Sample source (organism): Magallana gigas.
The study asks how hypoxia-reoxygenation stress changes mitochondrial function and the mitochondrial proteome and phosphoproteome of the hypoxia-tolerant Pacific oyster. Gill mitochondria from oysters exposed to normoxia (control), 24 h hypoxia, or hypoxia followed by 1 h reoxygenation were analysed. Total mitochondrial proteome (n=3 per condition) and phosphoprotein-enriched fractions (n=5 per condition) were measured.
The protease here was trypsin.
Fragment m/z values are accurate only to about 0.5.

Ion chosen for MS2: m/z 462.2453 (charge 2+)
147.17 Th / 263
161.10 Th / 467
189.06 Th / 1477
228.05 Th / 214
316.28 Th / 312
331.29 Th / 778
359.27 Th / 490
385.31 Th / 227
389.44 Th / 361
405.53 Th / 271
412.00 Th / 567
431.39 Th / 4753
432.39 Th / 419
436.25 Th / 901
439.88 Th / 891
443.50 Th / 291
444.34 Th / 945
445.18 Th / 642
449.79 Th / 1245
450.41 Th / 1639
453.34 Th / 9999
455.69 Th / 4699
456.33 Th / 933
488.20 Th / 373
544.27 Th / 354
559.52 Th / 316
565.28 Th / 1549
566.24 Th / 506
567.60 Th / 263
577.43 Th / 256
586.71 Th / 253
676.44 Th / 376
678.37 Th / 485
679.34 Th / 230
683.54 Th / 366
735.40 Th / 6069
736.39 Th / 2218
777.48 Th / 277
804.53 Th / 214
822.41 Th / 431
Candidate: TSGLEFAAK (prob. 99%)
Modified residues: none; Theoretical neutral mass: 922.4760 Da; Precursor error: +0.1 ppm; Backbone bonds with an ion: 5 of 8; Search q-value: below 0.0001
What each peak is: y1 at 147.17, a2 at 161.10, b2 at 189.06, b3-H2O at 228.05, b4 at 359.27, y4 at 436.25, p-H2O++ at 453.34, b5 at 488.20, y5 at 565.28, y5 13C at 566.24, y7 at 735.40, y7 13C at 736.39, b8 at 777.48, y8 at 822.41